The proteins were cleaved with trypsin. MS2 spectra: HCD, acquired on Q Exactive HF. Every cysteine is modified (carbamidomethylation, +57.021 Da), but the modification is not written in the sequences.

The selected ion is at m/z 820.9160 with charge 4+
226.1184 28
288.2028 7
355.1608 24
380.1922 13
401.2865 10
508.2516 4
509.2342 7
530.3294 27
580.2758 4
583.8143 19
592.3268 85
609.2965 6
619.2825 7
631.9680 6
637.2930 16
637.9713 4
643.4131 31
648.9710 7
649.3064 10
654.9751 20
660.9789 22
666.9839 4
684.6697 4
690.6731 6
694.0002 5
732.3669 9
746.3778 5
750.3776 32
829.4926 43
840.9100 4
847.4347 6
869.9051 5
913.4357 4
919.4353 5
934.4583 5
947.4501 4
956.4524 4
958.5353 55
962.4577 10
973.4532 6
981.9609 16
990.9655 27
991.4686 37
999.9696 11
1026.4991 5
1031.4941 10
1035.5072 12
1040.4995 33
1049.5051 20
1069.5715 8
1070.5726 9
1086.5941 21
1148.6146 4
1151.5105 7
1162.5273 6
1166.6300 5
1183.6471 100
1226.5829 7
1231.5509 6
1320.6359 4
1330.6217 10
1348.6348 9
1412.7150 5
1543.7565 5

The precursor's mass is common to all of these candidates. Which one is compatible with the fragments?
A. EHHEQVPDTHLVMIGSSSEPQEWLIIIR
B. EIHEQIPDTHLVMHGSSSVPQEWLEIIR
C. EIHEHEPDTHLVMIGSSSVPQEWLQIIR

Choice B (EIHEQIPDTHLVMHGSSSVPQEWLEIIR). The b and y ion matches total 2 for A, 24 for B and 8 for C.

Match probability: 99%
Ions assigned: int PQ (226.1184), y2+ (288.2028), int PQE (355.1608), b3+ (380.1922), y3+ (401.2865), int IHEQ (508.2516), b4+ (509.2342), y4+ (530.3294), y9-NH3++ (583.8143), y9++ (592.3268), a5+ (609.2965), b5-H2O+ (619.2825), b5+ (637.2930), b17+++ (637.9713), y5+ (643.4131), b18+++ (666.9839), b6+ (750.3776), y6+ (829.4926), b14++ (840.9100), b7+ (847.4347), a8+ (934.4583), b17-H2O++ (947.4501), b17++ (956.4524), y7+ (958.5353), b8+ (962.4577), b18-H2O++ (990.9655), b18-H2O++ M+1 (991.4686), b18++ (999.9696), b19-H2O++ (1040.4995), b19++ (1049.5051), y8-NH3+ (1069.5715), y8-NH3+ M+1 (1070.5726), y8+ (1086.5941), y9-NH3+ (1166.6300), y9+ (1183.6471), b22++ (1226.5829), b12+ (1412.7150), b13+ (1543.7565)